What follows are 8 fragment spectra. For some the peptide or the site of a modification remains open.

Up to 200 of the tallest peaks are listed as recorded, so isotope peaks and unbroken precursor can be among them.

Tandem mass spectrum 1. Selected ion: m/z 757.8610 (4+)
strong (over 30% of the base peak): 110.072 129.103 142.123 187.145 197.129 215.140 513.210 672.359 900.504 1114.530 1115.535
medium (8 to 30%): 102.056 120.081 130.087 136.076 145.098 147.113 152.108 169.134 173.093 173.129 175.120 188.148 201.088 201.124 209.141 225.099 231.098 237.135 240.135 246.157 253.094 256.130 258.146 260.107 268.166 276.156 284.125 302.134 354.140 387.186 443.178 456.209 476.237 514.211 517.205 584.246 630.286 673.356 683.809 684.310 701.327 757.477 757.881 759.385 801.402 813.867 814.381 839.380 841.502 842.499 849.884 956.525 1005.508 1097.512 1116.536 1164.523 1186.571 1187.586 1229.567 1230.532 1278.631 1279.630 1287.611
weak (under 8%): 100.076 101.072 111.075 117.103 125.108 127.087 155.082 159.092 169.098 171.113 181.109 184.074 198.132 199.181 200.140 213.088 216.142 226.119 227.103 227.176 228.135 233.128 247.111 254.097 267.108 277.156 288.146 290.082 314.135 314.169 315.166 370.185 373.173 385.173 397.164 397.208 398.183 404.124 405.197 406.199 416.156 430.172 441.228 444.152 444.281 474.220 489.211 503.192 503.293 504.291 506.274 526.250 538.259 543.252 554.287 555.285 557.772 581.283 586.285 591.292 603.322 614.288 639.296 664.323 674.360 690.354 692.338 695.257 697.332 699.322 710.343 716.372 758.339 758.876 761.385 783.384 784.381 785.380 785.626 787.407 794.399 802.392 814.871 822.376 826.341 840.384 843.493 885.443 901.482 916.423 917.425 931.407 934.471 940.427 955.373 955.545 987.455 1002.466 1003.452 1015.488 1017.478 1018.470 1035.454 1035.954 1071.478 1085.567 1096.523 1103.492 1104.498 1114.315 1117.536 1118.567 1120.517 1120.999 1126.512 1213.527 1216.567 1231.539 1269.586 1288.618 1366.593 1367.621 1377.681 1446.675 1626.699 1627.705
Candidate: ITATEALSHEYLAPYHDPTDEPVAEEK picked at isotope +2
Confidence in the match: strong
Also possible: none found
Theoretical neutral mass: 3025.4193 Da; Bonds covered: 16 of 26
Ion assignments: 147.113: y1 +K | 276.156: y2 +E | 405.197: y3 +E | 476.237: y4 +A | 672.359: y6 +PV | 801.402: y7 +E | 916.423: y8 +D | 1017.478: y9 +T | 1114.530: y10 +P | 557.772: y10²⁺ | 1229.567: y11 +D | 1366.593: y12 +H | 683.809: y12²⁺ | 456.209: y12³⁺ | 813.867: y14²⁺ +PY | 987.455: y17²⁺ +YLA | 1120.517: y19²⁺ +HE | 215.140: b2 +IT | 787.407: b8 | 1216.567: b11 +HEY | 129.103: y1-H2O | 130.087: y1-NH3 | 258.146: y2-H2O | 387.186: y3-H2O | 783.384: y7-H2O | 1096.523: y10-H2O | 1097.512: y10-NH3 | 197.129: b2-H2O | 268.166: b3-H2O | 187.145: a2 | 145.098: internal TA-CO | 155.082: internal TA-H2O | 169.098: internal AP | 171.113: internal VA | 173.093: internal TA | 173.129: internal LS-CO | 201.088: internal EA | 201.124: internal LS | 213.088: internal DP | 225.099: internal SH | 227.103: internal EP | 231.098: internal TE | 253.094: internal HD | 267.108: internal HE | 277.156: internal YL | 284.125: internal ATE-H2O | 302.134: internal ATE | 314.135: internal DPT | 314.169: internal EAL | 354.140: internal SHE | 373.173: internal ATEA | 397.208: internal EPVA | 398.183: internal PYH | 406.199: internal EYL | 416.156: internal YHD | 430.172: internal HEY | 443.178: internal PTDE | 513.210: internal PYHD | 517.205: internal SHEY | 526.250: internal PVAEE | 639.296: internal PTDEPV | 102.056: E immonium | 110.072: H immonium | 136.076: Y immonium | 111.075: H immonium 13C | 188.148: a2 13C | 198.132: b2-H2O 13C | 216.142: b2 13C | 254.097: internal HD 13C | 514.211: internal PYHD 13C | 673.356: y6 13C | 674.360: y6 13C2 | 684.310: y12²⁺ 13C | 784.381: y7-H2O 13C | 785.380: y7-H2O 13C2 | 917.425: y8 13C | 1115.535: y10 13C | 1116.536: y10 13C2 | 1117.536: y10 13C3

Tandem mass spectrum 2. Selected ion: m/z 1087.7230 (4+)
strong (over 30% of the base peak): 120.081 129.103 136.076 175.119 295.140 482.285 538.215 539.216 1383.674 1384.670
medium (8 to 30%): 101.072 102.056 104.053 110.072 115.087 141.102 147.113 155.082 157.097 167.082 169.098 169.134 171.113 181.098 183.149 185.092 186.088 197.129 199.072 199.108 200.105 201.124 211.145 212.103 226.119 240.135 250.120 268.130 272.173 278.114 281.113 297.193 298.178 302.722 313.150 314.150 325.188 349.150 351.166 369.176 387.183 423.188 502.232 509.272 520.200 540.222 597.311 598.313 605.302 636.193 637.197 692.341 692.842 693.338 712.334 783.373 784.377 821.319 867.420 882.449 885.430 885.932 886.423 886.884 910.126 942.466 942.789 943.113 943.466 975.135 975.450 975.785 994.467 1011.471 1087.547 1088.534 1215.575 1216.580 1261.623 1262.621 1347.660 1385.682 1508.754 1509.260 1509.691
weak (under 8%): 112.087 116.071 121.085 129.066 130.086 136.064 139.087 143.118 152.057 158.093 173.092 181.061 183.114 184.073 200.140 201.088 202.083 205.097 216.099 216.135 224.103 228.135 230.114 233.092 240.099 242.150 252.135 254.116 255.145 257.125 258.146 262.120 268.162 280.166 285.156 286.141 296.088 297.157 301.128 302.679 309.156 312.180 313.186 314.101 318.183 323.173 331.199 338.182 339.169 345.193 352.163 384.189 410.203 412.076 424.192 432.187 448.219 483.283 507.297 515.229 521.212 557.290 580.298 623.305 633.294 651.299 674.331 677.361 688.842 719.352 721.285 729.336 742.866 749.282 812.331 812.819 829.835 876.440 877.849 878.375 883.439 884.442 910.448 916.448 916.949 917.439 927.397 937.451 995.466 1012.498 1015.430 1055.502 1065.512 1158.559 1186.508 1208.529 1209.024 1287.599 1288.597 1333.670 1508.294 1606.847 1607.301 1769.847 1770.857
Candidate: no reliable match

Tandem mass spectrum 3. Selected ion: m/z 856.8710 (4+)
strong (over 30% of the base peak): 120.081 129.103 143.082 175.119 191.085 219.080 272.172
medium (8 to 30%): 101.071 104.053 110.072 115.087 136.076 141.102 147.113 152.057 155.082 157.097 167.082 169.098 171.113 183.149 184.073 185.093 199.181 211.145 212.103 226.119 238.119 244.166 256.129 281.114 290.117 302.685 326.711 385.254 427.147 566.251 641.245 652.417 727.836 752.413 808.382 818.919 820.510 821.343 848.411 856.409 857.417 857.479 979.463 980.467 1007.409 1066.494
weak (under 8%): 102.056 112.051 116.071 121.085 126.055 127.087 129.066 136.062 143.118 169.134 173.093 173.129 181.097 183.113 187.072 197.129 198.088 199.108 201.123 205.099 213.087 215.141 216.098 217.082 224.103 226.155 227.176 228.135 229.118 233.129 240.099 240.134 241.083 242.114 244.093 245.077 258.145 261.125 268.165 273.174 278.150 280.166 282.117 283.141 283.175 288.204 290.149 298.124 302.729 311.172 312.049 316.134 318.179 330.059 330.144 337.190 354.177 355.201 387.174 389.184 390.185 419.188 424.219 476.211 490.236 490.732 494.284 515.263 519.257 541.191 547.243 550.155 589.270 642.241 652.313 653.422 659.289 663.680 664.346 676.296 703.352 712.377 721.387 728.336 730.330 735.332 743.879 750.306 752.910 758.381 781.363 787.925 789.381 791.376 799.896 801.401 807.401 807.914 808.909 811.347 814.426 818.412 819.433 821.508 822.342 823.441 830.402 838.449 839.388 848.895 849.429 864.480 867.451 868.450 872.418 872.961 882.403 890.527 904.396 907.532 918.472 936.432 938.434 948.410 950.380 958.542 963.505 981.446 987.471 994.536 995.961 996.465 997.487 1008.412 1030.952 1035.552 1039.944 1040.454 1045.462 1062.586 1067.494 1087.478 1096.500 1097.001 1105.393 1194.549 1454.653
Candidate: SMAPS[Phospho]MASASGMRSPPTPGSPYQSPTEHNEPR picked at isotope +2
Confidence in the match: very weak
Also possible: SMAPSMASASGMRSPPTPGS[Phospho]PYQSPTEHNEPR picked at isotope +2 - very weak; SMAPSMASASGMRS[Phospho]PPTPGSPYQSPTEHNEPR picked at isotope +2 - very weak; SMAPSMASASGMRSPPT[Phospho]PGSPYQSPTEHNEPR picked at isotope +2 - very weak
Too few site-determining ions to place the modification firmly.
Ion assignments for the first candidate: 175.119: y1 +R | 272.172: y2 +P | 515.263: y4 +NE | 652.313: y5 +H | 781.363: y6 +E | 261.125: y6³⁺ | 882.403: y7 +T | 979.463: y8 +P | 490.236: y8²⁺ | 1066.494: y9 +S | 1194.549: y10 +Q | 1454.653: y12 +PY | 727.836: y12²⁺ | 995.961: y18²⁺ | 219.080: b2 +SM | 290.117: b3 +A | 387.174: b4 +P | 589.270: y10-NH3²⁺ | 839.388: y15-H2O²⁺ | 938.434: y17-H2O²⁺ | 191.085: a2 | 198.088: internal ASG-H2O | 216.098: internal ASG | 224.103: internal PGS-H2O | 238.119: internal TPG-H2O | 242.114: internal PGS | 256.129: internal TPG | 389.184: internal PYQ | 476.211: internal SPYQ | 101.071: Q immonium | 102.056: E immonium | 104.053: M immonium | 110.072: H immonium | 136.076: Y immonium | 273.174: y2 13C | 390.185: internal PYQ 13C | 728.336: y12²⁺ 13C | 980.467: y8 13C | 996.465: y18²⁺ 13C | 1067.494: y9 13C

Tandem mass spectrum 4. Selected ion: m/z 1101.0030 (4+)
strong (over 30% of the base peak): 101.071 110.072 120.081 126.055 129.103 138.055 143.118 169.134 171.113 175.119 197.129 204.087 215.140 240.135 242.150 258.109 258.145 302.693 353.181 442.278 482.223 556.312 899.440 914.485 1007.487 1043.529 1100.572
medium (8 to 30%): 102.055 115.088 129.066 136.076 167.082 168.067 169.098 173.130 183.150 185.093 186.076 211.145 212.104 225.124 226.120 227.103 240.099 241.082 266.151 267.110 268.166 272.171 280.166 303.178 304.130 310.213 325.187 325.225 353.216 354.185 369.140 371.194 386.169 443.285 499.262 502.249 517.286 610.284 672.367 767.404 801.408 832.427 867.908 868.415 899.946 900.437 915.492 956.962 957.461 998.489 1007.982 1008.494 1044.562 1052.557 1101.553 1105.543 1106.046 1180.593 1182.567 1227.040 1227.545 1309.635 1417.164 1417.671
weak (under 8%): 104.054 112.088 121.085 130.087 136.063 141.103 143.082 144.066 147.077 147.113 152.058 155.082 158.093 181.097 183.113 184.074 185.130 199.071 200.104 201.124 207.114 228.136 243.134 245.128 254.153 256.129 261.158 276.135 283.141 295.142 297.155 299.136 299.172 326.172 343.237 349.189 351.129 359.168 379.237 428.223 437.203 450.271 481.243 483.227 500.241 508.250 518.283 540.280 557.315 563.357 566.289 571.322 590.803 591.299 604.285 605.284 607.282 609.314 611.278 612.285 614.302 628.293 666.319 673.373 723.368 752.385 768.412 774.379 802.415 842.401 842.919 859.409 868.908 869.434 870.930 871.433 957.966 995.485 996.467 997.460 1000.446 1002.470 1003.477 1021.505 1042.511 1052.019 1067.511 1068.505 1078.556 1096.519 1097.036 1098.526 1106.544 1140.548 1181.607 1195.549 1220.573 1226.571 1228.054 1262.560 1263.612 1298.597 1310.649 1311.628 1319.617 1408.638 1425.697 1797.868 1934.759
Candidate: ELQEQLQMGGAIHETSGSQSPVT[Phospho]N[Deamidated]GGFNLEHELETEPAVR
Confidence in the match: moderate
Also possible: ELQEQLQMGGAIHETSGSQS[Phospho]PVTNGGFNLEHELETEPAVR picked at isotope +1 - very weak
Ion assignments for the first candidate: 175.119: y1 +R | 442.278: y4 +PAV | 571.322: y5 +E | 672.367: y6 +T | 801.408: y7 +E | 914.485: y8 +L | 1043.529: y9 +E | 1180.593: y10 +H | 590.803: y10²⁺ | 1309.635: y11 +E | 870.930: y15²⁺ | 1797.868: y16 +G | 899.440: y16²⁺ | 956.962: y17²⁺ +N[Deamidated] | 243.134: b2 +EL | 371.194: b3 +Q | 500.241: b4 +E | 628.293: b5 +Q | 869.434: b7 +LQ | 158.093: y1-NH3 | 1319.617: y25-H3PO4²⁺ | 225.124: b2-H2O | 353.181: b3-H2O | 482.223: b4-H2O | 610.284: b5-H2O | 723.368: b6-H2O | 867.908: b16-H2O²⁺ | 102.055: a1 | 215.140: a2 | 242.150: internal GAI | 268.166: internal PAV | 299.172: internal GGAI | 386.169: internal QEQ | 481.243: internal IHET | 101.071: Q immonium | 104.054: M immonium | 110.072: H immonium | 112.088: R-NH3 immonium | 120.081: F immonium | 121.085: F immonium 13C | 354.185: b3-H2O 13C | 443.285: y4 13C | 483.227: b4-H2O 13C | 591.299: y10²⁺ 13C | 673.373: y6 13C | 802.415: y7 13C | 868.415: b16-H2O²⁺ 13C | 871.433: y15²⁺ 13C | 899.946: y16²⁺ 13C | 915.492: y8 13C | 957.461: y17²⁺ 13C | 957.966: y17²⁺ 13C2 | 1310.649: y11 13C

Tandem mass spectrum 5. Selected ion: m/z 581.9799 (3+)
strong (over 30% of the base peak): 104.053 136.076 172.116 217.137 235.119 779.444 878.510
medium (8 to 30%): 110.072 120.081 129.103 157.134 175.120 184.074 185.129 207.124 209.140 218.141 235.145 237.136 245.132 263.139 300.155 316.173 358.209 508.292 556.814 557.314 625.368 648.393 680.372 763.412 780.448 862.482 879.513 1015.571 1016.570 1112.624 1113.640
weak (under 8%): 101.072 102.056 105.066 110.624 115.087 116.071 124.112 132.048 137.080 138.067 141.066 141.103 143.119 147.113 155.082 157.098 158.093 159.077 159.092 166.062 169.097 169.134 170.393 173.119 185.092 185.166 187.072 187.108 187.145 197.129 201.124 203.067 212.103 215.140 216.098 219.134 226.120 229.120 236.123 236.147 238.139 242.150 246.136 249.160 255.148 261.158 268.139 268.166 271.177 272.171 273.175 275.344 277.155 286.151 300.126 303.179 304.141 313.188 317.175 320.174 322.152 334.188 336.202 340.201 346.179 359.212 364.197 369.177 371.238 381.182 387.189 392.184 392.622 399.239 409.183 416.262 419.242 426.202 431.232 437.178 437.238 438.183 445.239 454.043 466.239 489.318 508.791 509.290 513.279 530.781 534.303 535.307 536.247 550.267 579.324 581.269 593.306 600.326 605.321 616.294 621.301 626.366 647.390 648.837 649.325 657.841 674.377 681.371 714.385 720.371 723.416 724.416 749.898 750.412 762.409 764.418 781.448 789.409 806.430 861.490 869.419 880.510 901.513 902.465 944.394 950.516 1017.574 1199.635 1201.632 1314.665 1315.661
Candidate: MLAIDSPHVVTYLQR picked at isotope +1
Confidence in the match: very strong
Also possible: none found
Theoretical neutral mass: 1741.9185 Da; Bonds covered: 13 of 14
Ion assignments: 175.120: y1 +R | 303.179: y2 +Q | 416.262: y3 +L | 579.324: y4 +Y | 680.372: y5 +T | 779.444: y6 +V | 878.510: y7 +V | 1015.571: y8 +H | 508.292: y8²⁺ | 1112.624: y9 +P | 556.814: y9²⁺ | 1199.635: y10 +S | 600.326: y10²⁺ | 1314.665: y11 +D | 657.841: y11²⁺ | 714.385: y12²⁺ +I | 749.898: y13²⁺ +A | 245.132: b2 +ML | 316.173: b3 +A | 158.093: y1-NH3 | 286.151: y2-NH3 | 399.239: y3-NH3 | 762.409: y6-NH3 | 861.490: y7-NH3 | 648.837: y11-H2O²⁺ | 649.325: y11-NH3²⁺ | 217.137: a2 | 157.098: internal SP-CO | 157.134: internal LA-CO | 185.092: internal SP | 185.129: internal LA | 201.124: internal VT | 203.067: internal DS | 207.124: internal PH-CO | 209.140: internal HV-CO | 229.120: internal ID | 235.119: internal PH | 237.136: internal HV | 242.150: internal LQ | 249.160: internal YL-CO | 277.155: internal YL | 300.155: internal AID | 304.141: internal SPH-H2O | 322.152: internal SPH | 334.188: internal PHV | 336.202: internal HVV | 387.189: internal AIDS | 437.178: internal DSPH | 534.303: internal PHVVT | 101.072: Q immonium | 104.053: M immonium | 110.072: H immonium | 136.076: Y immonium | 137.080: Y immonium 13C | 218.141: a2 13C | 236.123: internal PH 13C | 238.139: internal HV 13C | 246.136: b2 13C | 317.175: b3 13C | 438.183: internal DSPH 13C | 508.791: y8²⁺ 13C | 509.290: y8²⁺ 13C2 | 535.307: internal PHVVT 13C | 557.314: y9²⁺ 13C | 681.371: y5 13C | 763.412: y6-NH3 13C | 764.418: y6-NH3 13C2 | 780.448: y6 13C | 781.448: y6 13C2 | 879.513: y7 13C | 880.510: y7 13C2 | 1016.570: y8 13C | 1017.574: y8 13C2 | 1315.661: y11 13C

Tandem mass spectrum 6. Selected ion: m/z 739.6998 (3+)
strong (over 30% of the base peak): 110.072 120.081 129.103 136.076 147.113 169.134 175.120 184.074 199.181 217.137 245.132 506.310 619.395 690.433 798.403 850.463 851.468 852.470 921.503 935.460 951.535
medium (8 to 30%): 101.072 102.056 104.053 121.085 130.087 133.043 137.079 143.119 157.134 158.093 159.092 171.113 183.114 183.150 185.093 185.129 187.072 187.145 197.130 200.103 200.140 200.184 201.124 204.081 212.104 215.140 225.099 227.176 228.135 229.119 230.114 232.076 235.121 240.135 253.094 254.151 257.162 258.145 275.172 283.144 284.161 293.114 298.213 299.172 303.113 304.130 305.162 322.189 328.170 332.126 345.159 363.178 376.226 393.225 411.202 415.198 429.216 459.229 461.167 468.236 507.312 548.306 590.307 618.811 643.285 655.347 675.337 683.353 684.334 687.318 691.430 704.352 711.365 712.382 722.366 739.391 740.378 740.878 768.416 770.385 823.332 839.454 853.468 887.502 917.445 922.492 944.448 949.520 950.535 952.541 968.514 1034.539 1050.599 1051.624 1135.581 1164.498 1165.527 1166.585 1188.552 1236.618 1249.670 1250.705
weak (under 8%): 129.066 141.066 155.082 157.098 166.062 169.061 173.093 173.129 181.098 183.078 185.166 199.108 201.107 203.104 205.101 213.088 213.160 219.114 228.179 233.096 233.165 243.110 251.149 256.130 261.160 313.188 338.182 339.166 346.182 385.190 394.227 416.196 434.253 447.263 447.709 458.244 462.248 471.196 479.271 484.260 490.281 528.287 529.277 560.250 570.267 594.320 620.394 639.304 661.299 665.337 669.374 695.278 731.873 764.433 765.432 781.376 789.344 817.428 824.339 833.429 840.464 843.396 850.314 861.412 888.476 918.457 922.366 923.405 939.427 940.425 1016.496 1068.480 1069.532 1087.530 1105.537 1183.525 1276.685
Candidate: EGYEPHQVQNLAC[Carbamidomethyl]ALLAFR picked at isotope +1
Confidence in the match: moderate
Also possible: EGYEPHQVQN[Deamidated]LAC[Carbamidomethyl]ALLAFR - very weak; EGYEPHQVQ[Deamidated]NLAC[Carbamidomethyl]ALLAFR - very weak
Either deamidation, or the instrument picked a heavier isotope.
Ion assignments for the first candidate: 175.120: y1 +R | 322.189: y2 +F | 393.225: y3 +A | 506.310: y4 +L | 619.395: y5 +L | 690.433: y6 +A | 850.463: y7 +C[Carbamidomethyl] | 921.503: y8 +A | 1276.685: y11 +QNL | 187.072: b2 +EG | 940.425: b8 | 1068.480: b9 +Q | 158.093: y1-NH3 | 305.162: y2-NH3 | 833.429: y7-NH3 | 169.061: b2-H2O | 332.126: b3-H2O | 461.167: b4-H2O | 695.278: b6-H2O | 639.304: b11-H2O²⁺ | 102.056: a1 | 298.213: internal ALL | 299.172: internal NLA | 303.113: internal AC[Carbamidomethyl]A | 345.159: internal LAC[Carbamidomethyl] | 363.178: internal PHQ | 416.196: internal LAC[Carbamidomethyl]A | 458.244: internal C[Carbamidomethyl]ALL | 462.248: internal PHQV | 590.307: internal PHQVQ | 704.352: internal PHQVQN | 101.072: Q immonium | 110.072: H immonium | 120.081: F immonium | 133.043: C(cam) immonium | 136.076: Y immonium | 121.085: F immonium 13C | 137.079: Y immonium 13C | 394.227: y3 13C | 507.312: y4 13C | 620.394: y5 13C | 691.430: y6 13C | 851.468: y7 13C | 852.470: y7 13C2 | 853.468: y7 13C3

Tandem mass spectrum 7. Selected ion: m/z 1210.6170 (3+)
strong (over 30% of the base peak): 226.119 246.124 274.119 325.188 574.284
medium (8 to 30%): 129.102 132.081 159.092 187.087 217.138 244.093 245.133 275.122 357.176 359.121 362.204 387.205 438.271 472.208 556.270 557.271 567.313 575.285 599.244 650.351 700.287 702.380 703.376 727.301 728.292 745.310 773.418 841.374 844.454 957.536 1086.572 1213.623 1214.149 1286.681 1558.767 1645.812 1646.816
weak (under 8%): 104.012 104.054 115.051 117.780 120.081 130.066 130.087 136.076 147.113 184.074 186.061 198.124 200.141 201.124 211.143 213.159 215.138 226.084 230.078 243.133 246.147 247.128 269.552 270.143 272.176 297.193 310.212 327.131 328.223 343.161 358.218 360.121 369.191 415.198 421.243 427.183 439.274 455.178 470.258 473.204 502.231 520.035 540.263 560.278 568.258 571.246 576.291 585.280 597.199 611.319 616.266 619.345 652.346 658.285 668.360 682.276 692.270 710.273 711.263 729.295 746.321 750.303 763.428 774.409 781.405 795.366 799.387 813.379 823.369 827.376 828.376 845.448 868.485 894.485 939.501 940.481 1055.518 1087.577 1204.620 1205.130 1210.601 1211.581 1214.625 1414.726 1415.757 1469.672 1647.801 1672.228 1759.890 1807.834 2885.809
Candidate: SWLDNELITMPQVLETLSGSQ[Deamidated]SIELAAKPDNTK
Confidence in the match: strong
Also possible: none found
Theoretical neutral mass: 3628.8182 Da; Bonds covered: 18 of 32
Ion assignments: 147.113: y1 +K | 362.204: y3 +NT | 574.284: y5 +PD | 702.380: y6 +K | 773.418: y7 +A | 844.454: y8 +A | 957.536: y9 +L | 1086.572: y10 +E | 1286.681: y12 +SI | 1415.757: y13 +Q[Deamidated] | 1646.816: y16 +SGS | 1759.890: y17 +L | 1214.149: y23²⁺ | 274.119: b2 +SW | 387.205: b3 +L | 502.231: b4 +D | 616.266: b5 +N | 745.310: b6 +E | 129.102: y1-H2O | 130.087: y1-NH3 | 556.270: y5-H2O | 369.191: b3-H2O | 599.244: b5-NH3 | 727.301: b6-H2O | 728.292: b6-NH3 | 841.374: b7-NH3 | 1055.518: b9-NH3 | 246.124: a2 | 1204.620: prec-H2O³⁺ | 198.124: internal PQ-CO | 200.141: internal AK | 201.124: internal LS | 213.159: internal VL | 215.138: internal IT | 226.084: internal NE-H2O | 226.119: internal PQ | 230.078: internal DN | 243.133: internal EL | 244.093: internal NE | 297.193: internal AKP | 310.212: internal LIT-H2O | 325.188: internal PQV | 327.131: internal PDN | 328.223: internal LIT | 343.161: internal LDN | 357.176: internal NEL | 359.121: internal DNE | 415.198: internal WLD | 438.271: internal PQVL | 470.258: internal NELI | 472.208: internal LDNE | 567.313: internal PQVLE | 668.360: internal PQVLET | 104.054: M immonium | 159.092: W immonium | 247.128: a2 13C | 275.122: b2 13C | 360.121: internal DNE 13C | 439.274: internal PQVL 13C | 575.285: y5 13C | 576.291: y5 13C2 | 729.295: b6-NH3 13C | 1087.577: y10 13C

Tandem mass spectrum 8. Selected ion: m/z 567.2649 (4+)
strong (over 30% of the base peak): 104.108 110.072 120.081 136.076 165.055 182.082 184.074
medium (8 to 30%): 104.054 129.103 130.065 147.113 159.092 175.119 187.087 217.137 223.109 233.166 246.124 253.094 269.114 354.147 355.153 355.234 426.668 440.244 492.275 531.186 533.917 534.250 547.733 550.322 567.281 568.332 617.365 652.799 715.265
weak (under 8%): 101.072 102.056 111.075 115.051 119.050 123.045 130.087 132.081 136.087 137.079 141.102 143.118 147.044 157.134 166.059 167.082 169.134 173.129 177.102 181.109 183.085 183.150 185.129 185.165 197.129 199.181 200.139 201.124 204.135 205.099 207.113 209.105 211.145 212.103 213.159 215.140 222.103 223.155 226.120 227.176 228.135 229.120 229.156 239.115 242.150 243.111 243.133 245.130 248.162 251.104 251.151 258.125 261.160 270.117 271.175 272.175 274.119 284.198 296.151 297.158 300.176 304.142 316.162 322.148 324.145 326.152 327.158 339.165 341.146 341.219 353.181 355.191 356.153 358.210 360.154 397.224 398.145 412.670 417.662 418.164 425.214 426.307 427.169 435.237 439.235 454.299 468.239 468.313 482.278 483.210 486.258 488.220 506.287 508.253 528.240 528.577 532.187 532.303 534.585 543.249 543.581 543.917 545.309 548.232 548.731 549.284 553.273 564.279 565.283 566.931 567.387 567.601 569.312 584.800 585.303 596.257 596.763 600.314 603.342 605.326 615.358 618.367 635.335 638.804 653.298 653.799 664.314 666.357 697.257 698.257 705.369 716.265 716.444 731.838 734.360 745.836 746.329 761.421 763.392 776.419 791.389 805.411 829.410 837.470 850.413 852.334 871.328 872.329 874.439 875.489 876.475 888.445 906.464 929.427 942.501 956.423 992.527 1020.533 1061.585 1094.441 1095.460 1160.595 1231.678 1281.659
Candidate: HDYDPSHIEPLWHAWISY
Confidence in the match: very strong
Also possible: none found
Theoretical neutral mass: 2265.0280 Da; Bonds covered: 12 of 17; Termini: one end was not made by the enzyme
Ion assignments: 182.082: y1 +Y | 269.114: y2 +S | 253.094: b2 +HD | 531.186: b4 +YD | 715.265: b6 +PS | 852.334: b7 +H | 426.668: b7²⁺ | 483.210: b8²⁺ +I | 547.733: b9²⁺ +E | 596.257: b10²⁺ +P | 652.799: b11²⁺ +L | 745.836: b12²⁺ +W | 543.249: b13³⁺ +H | 251.104: y2-H2O | 398.145: b3-H2O | 697.257: b6-H2O | 417.662: b7-H2O²⁺ | 397.224: internal PLW | 435.237: internal PSHI | 564.279: internal PSHIE | 102.056: E immonium | 110.072: H immonium | 136.076: Y immonium | 159.092: W immonium | 111.075: H immonium 13C | 137.079: Y immonium 13C | 183.085: y1 13C | 270.117: y2 13C | 418.164: b7-H2O²⁺ 13C | 427.169: b7²⁺ 13C | 532.187: b4 13C | 543.581: b13³⁺ 13C | 543.917: b13³⁺ 13C2 | 548.232: b9²⁺ 13C | 548.731: b9²⁺ 13C2 | 565.283: internal PSHIE 13C | 596.763: b10²⁺ 13C | 653.298: b11²⁺ 13C | 653.799: b11²⁺ 13C2 | 698.257: b6-H2O 13C | 716.265: b6 13C

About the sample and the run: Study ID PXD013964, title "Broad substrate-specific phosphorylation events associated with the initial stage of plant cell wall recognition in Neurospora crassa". The sample was obtained from Neurospora crassa. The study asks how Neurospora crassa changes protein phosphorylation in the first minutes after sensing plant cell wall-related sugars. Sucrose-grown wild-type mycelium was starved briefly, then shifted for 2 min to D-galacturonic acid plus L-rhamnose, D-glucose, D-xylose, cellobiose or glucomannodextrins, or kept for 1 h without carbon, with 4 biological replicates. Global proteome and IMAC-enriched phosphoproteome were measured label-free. For digestion, trypsin was used. Instrument = Q Exactive.